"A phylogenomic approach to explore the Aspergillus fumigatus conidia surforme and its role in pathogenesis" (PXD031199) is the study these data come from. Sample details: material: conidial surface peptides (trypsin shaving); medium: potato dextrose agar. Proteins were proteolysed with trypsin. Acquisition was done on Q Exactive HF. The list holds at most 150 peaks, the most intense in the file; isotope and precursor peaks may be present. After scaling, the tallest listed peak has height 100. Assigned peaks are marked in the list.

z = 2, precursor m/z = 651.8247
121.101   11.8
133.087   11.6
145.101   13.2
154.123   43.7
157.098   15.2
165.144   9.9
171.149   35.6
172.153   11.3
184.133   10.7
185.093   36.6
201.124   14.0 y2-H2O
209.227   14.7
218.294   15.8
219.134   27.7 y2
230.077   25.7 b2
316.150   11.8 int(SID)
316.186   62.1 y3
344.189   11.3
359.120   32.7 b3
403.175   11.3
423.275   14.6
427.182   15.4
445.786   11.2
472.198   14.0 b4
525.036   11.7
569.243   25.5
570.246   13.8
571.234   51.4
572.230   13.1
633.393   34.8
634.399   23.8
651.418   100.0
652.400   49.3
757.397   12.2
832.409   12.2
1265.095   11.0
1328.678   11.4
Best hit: NDELSSIDLPSL
Posterior probability: 90%
Formula: C55H91N13O23
Share of listed intensity explained: 22%
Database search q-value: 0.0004
Specificity: one end was not made by the enzyme